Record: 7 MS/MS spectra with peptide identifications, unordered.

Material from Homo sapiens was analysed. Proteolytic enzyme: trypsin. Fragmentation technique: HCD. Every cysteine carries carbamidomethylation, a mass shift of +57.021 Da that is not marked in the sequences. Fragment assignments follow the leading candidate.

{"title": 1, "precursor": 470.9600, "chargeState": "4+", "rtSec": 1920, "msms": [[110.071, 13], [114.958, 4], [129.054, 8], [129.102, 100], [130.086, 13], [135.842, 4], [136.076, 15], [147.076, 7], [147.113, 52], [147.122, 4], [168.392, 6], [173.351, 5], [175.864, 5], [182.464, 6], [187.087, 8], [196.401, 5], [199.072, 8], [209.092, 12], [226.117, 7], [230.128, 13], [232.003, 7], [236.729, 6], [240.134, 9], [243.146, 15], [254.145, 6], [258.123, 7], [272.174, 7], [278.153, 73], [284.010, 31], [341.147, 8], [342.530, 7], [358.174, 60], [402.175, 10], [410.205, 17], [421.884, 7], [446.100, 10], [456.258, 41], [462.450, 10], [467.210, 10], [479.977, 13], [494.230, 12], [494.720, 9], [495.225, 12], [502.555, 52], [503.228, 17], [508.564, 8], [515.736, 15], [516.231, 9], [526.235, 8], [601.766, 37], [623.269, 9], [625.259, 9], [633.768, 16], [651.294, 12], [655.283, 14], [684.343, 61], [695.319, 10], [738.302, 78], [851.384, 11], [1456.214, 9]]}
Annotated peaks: 129.102 = y1-H2O+; 738.302 = y6+; 278.153 = y2+; 358.174 = b3+; 147.113 = y1+; 633.768 = y10++; 136.076 = imm(Y); 515.736 = b8++; 243.146 = b2+; 110.071 = imm(H); 130.086 = y1-NH3+; 494.230 = y4+; 851.384 = y7+; 625.259 = y10-NH3++; 623.269 = y5+; 494.720 = y8++; 341.147 = b3-NH3+; 508.564 = y12+++; 226.117 = b2-NH3+
ID: NKDEKYN[Deamidated]HIDESEMK
Match probability: 0.90

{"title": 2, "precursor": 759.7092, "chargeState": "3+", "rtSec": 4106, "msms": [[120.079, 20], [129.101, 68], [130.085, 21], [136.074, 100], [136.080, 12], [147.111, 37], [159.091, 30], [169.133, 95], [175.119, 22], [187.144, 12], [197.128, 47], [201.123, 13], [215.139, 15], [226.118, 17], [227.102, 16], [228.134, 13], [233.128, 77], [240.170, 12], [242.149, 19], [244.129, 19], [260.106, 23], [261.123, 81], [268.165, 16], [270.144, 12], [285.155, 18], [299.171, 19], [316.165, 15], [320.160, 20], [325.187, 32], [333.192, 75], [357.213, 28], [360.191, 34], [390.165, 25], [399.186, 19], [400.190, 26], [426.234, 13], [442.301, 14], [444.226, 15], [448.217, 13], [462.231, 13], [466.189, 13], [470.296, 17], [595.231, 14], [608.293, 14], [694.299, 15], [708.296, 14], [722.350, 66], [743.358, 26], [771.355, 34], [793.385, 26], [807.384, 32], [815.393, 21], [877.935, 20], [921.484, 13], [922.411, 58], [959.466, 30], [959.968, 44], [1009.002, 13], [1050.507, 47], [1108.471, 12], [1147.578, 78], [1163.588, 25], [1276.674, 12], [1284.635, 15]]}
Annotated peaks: 136.074 = imm(Y); 169.133 = internal PV-CO; 261.123 = b2+; 1147.578 = y9+; 233.128 = a2+; 333.192 = y2+; 129.101 = y1-H2O+; 722.350 = y5+; 197.128 = internal PV; 959.968 = y15++ iso1; 147.111 = y1+; 360.191 = b3+; 159.091 = imm(W); 959.466 = y15++; 793.385 = y6+; 390.165 = internal PYE; 130.085 = y1-NH3+; 320.160 = internal VYG; 877.935 = y14++; 285.155 = internal GVQ; 227.102 = internal PE; 1284.635 = y10+; 444.226 = y3-H2O+; 316.165 = y2-NH3+; 448.217 = internal YGVQ; 1009.002 = y16++; 462.231 = y3+; 228.134 = internal VQ; 921.484 = y7+; 426.234 = internal PEKA
ID: YPVYGVQWHPEKAPYEWK
Match probability: 0.99

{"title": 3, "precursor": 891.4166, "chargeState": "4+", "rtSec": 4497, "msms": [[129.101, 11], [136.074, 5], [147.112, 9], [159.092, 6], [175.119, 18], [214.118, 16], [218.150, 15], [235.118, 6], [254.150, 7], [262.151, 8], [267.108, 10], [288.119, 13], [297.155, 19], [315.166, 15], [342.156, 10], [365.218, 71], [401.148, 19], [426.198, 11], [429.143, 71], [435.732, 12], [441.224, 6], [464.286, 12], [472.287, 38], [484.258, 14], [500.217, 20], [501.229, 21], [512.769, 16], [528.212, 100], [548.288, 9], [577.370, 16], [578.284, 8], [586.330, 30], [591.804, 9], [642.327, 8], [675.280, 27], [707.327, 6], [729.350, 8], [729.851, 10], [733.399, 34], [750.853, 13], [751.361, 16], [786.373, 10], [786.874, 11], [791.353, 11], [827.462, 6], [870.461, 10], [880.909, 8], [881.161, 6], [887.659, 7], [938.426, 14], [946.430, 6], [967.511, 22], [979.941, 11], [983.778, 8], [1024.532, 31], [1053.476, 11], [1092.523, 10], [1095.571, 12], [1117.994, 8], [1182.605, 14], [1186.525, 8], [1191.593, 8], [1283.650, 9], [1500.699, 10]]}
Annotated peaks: 472.287 = y4+; 733.399 = y6+; 1024.532 = y9+; 586.330 = y5+; 967.511 = y8+; 501.229 = b5+; 297.155 = b3-H2O+; 175.119 = y1+; 214.118 = b2+; 512.769 = y9++; 751.361 = y14++ iso1; 315.166 = b3+; 484.258 = y8++; 1182.605 = y11+; 288.119 = internal TEG; 750.853 = y14++; 1095.571 = y10+; 435.732 = y7++; 426.198 = b4-H2O+; 791.353 = y22+++; 786.874 = y15++ iso1; 979.941 = y19++; 1053.476 = y20++; 1500.699 = y14+; 267.108 = internal HE; 870.461 = y7+; 1092.523 = b10+; 342.156 = internal HGF; 729.851 = b13++ iso1; 786.373 = y15++; 1283.650 = y12+; 591.804 = y11++; 548.288 = y10++; 729.350 = b13++; 1191.593 = b11+; 983.778 = y27+++; 262.151 = y2+; 1117.994 = y21++; 1186.525 = y22++; 642.327 = y12++; 235.118 = internal PH; 441.224 = internal GFHV; 707.327 = b20+++
ID: [Carbamyl]-GLTEGLHGFHVHEFGDNTAGCTSAGPHFNPLSR
Match probability: 0.99

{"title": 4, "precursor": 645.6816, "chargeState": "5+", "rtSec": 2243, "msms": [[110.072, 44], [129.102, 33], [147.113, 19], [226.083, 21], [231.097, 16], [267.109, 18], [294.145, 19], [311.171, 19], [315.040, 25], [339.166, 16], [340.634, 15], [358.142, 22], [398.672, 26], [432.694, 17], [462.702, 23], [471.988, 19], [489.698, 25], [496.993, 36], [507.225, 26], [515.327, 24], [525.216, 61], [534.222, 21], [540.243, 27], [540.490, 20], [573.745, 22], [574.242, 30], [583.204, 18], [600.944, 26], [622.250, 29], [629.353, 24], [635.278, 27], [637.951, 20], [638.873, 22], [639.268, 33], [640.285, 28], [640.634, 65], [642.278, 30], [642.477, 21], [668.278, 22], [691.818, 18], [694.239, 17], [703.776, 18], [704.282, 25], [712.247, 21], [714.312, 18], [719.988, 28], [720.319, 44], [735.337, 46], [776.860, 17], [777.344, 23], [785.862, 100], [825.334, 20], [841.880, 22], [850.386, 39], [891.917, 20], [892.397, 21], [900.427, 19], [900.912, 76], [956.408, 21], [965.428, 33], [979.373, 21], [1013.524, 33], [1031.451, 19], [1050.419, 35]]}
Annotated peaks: 785.862 = y13++; 900.912 = y15++; 525.216 = b10-H2O++; 735.337 = y12++; 720.319 = y18+++ iso1; 110.072 = imm(H); 850.386 = y14++; 1050.419 = b10-NH3+; 129.102 = y1-H2O+; 639.268 = b6-H2O+; 965.428 = y16++; 574.242 = b11-NH3++; 642.278 = parent-NH3^5; 622.250 = y5+; 719.988 = y18+++; 600.944 = y15+++; 507.225 = y4+; 489.698 = b9-H2O++; 704.282 = b13-NH3++; 777.344 = y13-NH3++; 573.745 = b11-H2O++; 841.880 = y14-NH3++; 358.142 = internal PME; 534.222 = b10++; 642.477 = parent-NH3^5 iso1; 979.373 = b9-NH3+; 226.083 = b2-NH3+; 892.397 = y15-NH3++; 956.408 = y16-H2O++; 891.917 = y15-H2O++; 147.113 = y1+; 703.776 = b13-H2O++; 691.818 = y11++; 432.694 = y7++; 776.860 = y13-H2O++; 339.166 = b3-NH3+; 231.097 = internal ET
ID: QNLEGDHSDAPMETETSFKNENKDNMDK
Match probability: 0.90

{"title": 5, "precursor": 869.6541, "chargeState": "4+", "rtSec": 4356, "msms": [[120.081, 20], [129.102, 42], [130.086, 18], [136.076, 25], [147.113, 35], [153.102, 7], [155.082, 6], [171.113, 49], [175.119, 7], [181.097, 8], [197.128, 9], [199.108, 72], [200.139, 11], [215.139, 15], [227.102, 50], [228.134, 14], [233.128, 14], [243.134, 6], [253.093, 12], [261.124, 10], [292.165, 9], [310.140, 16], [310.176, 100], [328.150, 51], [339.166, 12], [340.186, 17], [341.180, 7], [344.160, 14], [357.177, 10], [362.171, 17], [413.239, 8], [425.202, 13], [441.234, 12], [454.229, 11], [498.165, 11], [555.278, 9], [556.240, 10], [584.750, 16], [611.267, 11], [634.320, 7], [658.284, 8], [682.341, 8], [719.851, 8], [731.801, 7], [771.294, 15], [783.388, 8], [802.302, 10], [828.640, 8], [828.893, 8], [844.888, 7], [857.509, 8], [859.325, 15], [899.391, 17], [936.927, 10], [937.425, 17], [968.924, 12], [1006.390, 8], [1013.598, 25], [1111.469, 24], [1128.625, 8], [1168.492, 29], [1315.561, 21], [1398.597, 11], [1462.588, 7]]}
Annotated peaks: 310.176 = y2+; 199.108 = b2+; 328.150 = b3+; 227.102 = internal PE; 171.113 = a2+; 129.102 = y1-H2O+; 147.113 = y1+; 1168.492 = y10+; 136.076 = imm(Y); 1111.469 = y9+; 1315.561 = y11+; 120.081 = imm(F); 130.086 = y1-NH3+; 899.391 = y7+; 340.186 = internal PEL; 937.425 = y16-CH4SO++ iso1; 362.171 = internal TPY; 584.750 = y10++; 310.140 = b3-H2O+; 215.139 = internal TI; 771.294 = y6+; 228.134 = internal LN; 233.128 = internal PY-CO; 344.160 = internal TPY-H2O; 425.202 = y3+; 968.924 = y16++; 441.234 = b4+; 253.093 = internal HD; 339.166 = internal ELN-H2O; 1398.597 = y12-CH4SO+; 200.139 = internal LN-CO; 454.229 = internal PELN; 611.267 = y5+; 261.124 = internal PY; 936.927 = y16-CH4SO++; 357.177 = internal ELN; 556.240 = y9++; 197.128 = internal TI-H2O; 292.165 = y2-H2O+; 555.278 = b5+; 413.239 = a4+; 658.284 = y11++; 181.097 = b2-H2O+; 719.851 = b12++; 783.388 = b7+; 682.341 = internal PELNLD; 731.801 = y12++; 1462.588 = y12+; 341.180 = internal PDK; 243.134 = internal EL; 155.082 = internal GP
ID: TPELNLDQFHDKTPYTIM[Oxidation]FGPDKCGEDYK
Match probability: 0.99

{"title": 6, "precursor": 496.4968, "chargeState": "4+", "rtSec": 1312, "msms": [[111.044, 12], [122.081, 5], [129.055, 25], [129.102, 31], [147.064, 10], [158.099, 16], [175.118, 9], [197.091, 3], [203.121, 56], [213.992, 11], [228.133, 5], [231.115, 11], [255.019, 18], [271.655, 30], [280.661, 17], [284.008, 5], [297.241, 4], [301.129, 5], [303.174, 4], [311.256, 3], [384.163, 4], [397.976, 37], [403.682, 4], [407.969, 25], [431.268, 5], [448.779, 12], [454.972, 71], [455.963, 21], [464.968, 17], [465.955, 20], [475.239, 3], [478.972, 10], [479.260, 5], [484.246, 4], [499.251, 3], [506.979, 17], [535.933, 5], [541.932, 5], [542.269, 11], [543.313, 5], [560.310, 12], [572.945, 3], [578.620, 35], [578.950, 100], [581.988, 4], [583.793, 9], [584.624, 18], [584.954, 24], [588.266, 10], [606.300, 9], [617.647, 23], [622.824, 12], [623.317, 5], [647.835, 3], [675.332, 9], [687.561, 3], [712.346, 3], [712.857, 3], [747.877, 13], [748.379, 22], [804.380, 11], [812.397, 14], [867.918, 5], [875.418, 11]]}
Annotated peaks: 203.121 = a2+; 271.655 = y4-H2O++; 584.954 = y14+++ iso1; 617.647 = y15+++; 748.379 = y12++ iso1; 584.624 = y14+++; 280.661 = y4++; 812.397 = y13++; 747.877 = y12++; 560.310 = y4+; 231.115 = b2+; 542.269 = y13+++ iso1; 804.380 = y6+; 875.418 = y7+; 175.118 = y1+; 675.332 = y5+; 583.793 = y9++; 541.932 = y13+++; 431.268 = y3+; 867.918 = y14-NH3++; 303.174 = y2+; 712.346 = y11++; 647.835 = y10++; 475.239 = y11+++
ID: MVQEAEKYKAEDEKQR via the M+1 peak
Match probability: 0.90

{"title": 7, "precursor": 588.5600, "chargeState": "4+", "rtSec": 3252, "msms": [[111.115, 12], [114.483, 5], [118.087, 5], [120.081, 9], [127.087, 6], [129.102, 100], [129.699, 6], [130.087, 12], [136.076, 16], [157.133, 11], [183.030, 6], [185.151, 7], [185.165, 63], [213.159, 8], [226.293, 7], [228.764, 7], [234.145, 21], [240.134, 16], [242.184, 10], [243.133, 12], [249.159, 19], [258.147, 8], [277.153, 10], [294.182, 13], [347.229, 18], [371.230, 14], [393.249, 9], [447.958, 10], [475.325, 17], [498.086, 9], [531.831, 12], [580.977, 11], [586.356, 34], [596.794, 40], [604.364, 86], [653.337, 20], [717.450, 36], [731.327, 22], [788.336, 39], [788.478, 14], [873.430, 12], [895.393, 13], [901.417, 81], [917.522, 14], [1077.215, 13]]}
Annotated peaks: 129.102 = y1-H2O+; 604.364 = y5+; 901.417 = b8+; 596.794 = b10++; 788.336 = b7+; 717.450 = y6+; 586.356 = y5-H2O+; 731.327 = b6+; 234.145 = y2+; 653.337 = b11++; 249.159 = internal YI-CO; 347.229 = y3+; 475.325 = y4+; 136.076 = imm(Y); 240.134 = internal EK-H2O; 917.522 = y8+; 788.478 = y7+; 371.230 = internal IEK; 130.087 = y1-NH3+; 873.430 = a8+; 243.133 = internal IE; 242.184 = internal LK; 277.153 = internal YI; 258.147 = internal EK
ID: AMREENGLKYIEEAIEKLSK
Match probability: 0.99